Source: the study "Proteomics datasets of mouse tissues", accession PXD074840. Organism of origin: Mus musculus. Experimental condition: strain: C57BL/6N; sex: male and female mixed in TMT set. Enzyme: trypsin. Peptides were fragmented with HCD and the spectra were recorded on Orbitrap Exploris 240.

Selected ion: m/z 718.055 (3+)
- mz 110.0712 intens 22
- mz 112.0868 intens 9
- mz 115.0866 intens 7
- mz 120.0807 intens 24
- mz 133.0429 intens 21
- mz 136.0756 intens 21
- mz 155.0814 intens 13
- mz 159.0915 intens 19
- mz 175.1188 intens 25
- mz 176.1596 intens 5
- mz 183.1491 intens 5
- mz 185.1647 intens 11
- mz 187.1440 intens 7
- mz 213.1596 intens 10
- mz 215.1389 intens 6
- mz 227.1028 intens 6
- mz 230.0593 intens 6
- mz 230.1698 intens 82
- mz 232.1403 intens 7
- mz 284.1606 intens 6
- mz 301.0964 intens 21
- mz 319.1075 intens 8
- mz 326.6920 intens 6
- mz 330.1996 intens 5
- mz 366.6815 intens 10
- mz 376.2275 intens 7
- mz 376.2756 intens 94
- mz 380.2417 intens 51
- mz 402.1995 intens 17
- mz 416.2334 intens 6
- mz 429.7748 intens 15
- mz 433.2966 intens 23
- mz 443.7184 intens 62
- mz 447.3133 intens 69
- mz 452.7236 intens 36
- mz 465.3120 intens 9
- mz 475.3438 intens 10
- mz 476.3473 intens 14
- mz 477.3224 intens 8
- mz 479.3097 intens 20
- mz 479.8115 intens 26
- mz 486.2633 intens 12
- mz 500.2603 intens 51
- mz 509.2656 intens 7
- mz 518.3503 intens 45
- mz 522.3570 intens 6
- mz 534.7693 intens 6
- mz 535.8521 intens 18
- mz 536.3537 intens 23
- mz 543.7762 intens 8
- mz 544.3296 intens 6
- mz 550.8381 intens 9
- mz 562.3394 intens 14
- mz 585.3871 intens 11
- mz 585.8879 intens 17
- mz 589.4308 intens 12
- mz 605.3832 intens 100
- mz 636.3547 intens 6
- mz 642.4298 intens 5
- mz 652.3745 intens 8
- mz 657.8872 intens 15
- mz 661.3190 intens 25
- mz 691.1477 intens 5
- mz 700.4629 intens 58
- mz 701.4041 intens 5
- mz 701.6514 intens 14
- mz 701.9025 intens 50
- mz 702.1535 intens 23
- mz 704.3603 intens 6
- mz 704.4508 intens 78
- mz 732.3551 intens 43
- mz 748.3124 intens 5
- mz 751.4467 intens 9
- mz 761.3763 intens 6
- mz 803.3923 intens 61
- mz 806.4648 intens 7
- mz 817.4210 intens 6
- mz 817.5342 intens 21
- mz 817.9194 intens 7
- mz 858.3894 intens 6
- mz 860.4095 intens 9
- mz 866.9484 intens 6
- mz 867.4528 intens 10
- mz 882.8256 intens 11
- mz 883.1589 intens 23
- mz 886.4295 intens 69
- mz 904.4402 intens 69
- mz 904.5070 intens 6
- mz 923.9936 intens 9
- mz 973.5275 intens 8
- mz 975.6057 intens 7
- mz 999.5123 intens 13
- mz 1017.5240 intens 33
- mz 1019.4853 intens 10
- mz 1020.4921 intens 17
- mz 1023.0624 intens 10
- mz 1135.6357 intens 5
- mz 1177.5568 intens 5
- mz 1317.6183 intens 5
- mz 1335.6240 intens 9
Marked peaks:
| m/z | ion |
|---|---|
| 605.3832 | y4 |
| 376.2756 | y1 |
| 230.1698 | cleaved tag |
| 704.4508 | y5 |
| 904.4402 | b8 |
| 447.3133 | y2 |
| 886.4295 | b8-18 |
| 803.3923 | b7 |
| 701.9025 | y12-18(2+) |
| 518.3503 | y3 |
| 732.3551 | b6 |
| 1017.5240 | b9 |
| 661.3190 | b5 |
| 133.0429 | imm(C(cam)) |
| 301.0964 | int(C(+57.02)SA-18) |
| 817.5342 | y6 |
| 999.5123 | b9-18 |
| 185.1647 | int(IV-28) |
| 213.1596 | int(IV) |
| 1335.6240 | b12 |
| 319.1075 | int(C(+57.02)SA) |
| 187.1440 | int(TI-28) |
| 975.6057 | y8 |
| 704.3603 | a6 |
| 215.1389 | int(TI) |
| 416.2334 | b2 |
| 1177.5568 | b10 |
| 1135.6357 | y9 |
| 1317.6183 | b12-18 |
Call: (+229.16)-ADMGGAATIC(+57.02)SAIVSAAK(+229.16)
Certainty: confident
Elemental formula: C85[13C]8H160N22[15N]2O29S2
Species: Mus musculus
Precursor neutral mass: 2151.143 Da
Stretches of unproven order: A1-D2, M3-G5, S11-A12